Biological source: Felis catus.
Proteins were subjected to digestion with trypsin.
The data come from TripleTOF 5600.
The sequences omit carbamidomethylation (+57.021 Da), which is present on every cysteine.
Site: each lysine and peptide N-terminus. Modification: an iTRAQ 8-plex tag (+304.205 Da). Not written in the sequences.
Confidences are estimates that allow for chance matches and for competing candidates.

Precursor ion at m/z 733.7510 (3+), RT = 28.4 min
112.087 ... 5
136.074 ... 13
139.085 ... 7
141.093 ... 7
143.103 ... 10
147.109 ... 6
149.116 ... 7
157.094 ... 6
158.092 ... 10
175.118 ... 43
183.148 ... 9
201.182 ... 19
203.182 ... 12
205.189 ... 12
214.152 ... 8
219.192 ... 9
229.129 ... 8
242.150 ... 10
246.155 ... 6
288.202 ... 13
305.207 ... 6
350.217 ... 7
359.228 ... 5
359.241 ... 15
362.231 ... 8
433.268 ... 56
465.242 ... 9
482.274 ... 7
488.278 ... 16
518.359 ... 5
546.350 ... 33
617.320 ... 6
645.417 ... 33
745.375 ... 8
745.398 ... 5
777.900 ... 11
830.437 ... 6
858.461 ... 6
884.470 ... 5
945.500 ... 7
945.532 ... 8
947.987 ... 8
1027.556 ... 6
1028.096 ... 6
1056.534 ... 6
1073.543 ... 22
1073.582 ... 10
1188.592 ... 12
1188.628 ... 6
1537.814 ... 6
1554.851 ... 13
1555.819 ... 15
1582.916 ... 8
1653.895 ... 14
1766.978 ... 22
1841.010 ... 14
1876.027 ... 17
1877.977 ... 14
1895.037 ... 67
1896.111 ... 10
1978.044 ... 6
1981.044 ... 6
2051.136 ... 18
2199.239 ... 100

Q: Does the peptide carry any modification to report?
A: No.

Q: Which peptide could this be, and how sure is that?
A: QLVPIRDQSLQEELAR
Probability correct: 0.99

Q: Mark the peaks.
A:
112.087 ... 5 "imm R-NH3"
136.074 ... 13 "unknown"
139.085 ... 7 "unknown"
141.093 ... 7 "unknown"
143.103 ... 10 "unknown"
147.109 ... 6 "unknown"
149.116 ... 7 "unknown"
157.094 ... 6 "unknown"
158.092 ... 10 "y1-NH3"
175.118 ... 43 "y1"
183.148 ... 9 "unknown"
201.182 ... 19 "unknown"
203.182 ... 12 "unknown"
205.189 ... 12 "unknown"
214.152 ... 8 "LQ-CO internal"
219.192 ... 9 "unknown"
229.129 ... 8 "y2-NH3"
242.150 ... 10 "LQ internal"
246.155 ... 6 "y2"
288.202 ... 13 "unknown"
305.207 ... 6 "unknown"
350.217 ... 7 "unknown"
359.228 ... 5 "unknown"
359.241 ... 15 "y3"
362.231 ... 8 "unknown"
433.268 ... 56 "b1"
465.242 ... 9 "unknown"
482.274 ... 7 "unknown"
488.278 ... 16 "y4"
518.359 ... 5 "a2"
546.350 ... 33 "b2"
617.320 ... 6 "y5"
645.417 ... 33 "b3"
745.375 ... 8 "y6"
745.398 ... 5 "unknown"
777.900 ... 11 "unknown"
830.437 ... 6 "unknown"
858.461 ... 6 "y7"
884.470 ... 5 "unknown"
945.500 ... 7 "y8"
945.532 ... 8 "unknown"
947.987 ... 8 "unknown"
1027.556 ... 6 "unknown"
1028.096 ... 6 "unknown"
1056.534 ... 6 "y9-NH3"
1073.543 ... 22 "y9"
1073.582 ... 10 "unknown"
1188.592 ... 12 "y10"
1188.628 ... 6 "unknown"
1537.814 ... 6 "y13-NH3"
1554.851 ... 13 "y13"
1555.819 ... 15 "unknown"
1582.916 ... 8 "b11"
1653.895 ... 14 "y14"
1766.978 ... 22 "y15"
1841.010 ... 14 "b13"
1876.027 ... 17 "unknown"
1877.977 ... 14 "unknown"
1895.037 ... 67 "unknown"
1896.111 ... 10 "unknown"
1978.044 ... 6 "unknown"
1981.044 ... 6 "unknown"
2051.136 ... 18 "unknown"
2199.239 ... 100 "precursor"